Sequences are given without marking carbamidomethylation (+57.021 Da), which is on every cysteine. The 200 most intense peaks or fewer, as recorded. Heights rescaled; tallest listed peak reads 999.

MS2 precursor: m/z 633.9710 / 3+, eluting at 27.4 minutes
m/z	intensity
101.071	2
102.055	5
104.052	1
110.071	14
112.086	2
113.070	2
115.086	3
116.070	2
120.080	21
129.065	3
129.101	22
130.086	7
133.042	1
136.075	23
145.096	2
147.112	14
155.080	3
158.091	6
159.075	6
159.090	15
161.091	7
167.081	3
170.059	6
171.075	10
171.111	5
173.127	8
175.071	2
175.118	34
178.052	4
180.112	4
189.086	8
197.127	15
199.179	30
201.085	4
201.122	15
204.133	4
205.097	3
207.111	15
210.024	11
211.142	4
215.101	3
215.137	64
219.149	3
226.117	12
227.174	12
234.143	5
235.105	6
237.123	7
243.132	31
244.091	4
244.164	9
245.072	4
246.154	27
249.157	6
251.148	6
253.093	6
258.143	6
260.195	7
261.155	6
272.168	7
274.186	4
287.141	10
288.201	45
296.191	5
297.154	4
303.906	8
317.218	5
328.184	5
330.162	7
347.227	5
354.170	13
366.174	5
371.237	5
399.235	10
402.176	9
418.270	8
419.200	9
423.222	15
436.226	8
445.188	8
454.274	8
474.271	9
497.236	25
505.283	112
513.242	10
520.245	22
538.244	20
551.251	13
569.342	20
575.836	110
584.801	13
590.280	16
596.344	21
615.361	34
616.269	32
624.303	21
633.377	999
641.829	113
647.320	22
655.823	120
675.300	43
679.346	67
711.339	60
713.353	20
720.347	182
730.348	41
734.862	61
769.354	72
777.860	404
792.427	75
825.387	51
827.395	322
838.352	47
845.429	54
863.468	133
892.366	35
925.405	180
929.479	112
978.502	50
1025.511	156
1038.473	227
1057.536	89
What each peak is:
y1: 175.118
y3: 436.226
y6: 679.346
y7: 792.427
y8: 929.479
y9: 1057.536
y11^2: 641.829
y12^2: 734.862
b2: 189.086
y1-NH3: 158.091
y3-NH3: 419.200
y10-NH3^2: 584.801
b2-H2O: 171.075
a2: 161.091
imm(Q): 101.071
imm(H): 110.071
imm(R-NH3): 112.086
imm(F): 120.080
imm(W): 159.090
Candidate peptides:
1) TSAGDWPQQHISGVFNR 0.99
Error: -5.9 ppm
Matched intensity: 13%
Bonds covered: 9 of 16
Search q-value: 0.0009
Measured neutral mass: 1898.891 Da
Order taken from the database: T1-S2, A3-D5, P7-Q8, S12-V14, F15-N16

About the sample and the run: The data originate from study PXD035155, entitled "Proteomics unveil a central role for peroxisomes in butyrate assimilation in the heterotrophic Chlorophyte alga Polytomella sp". Sample organism: Polytomella sp. SAG 198.80. Sample details: strain: SAG 198.80; material: cells; medium: HAP medium with acetate (1 gC/L); time: exponential growth phase. The sample was digested using trypsin. Recorded on Q Exactive HF.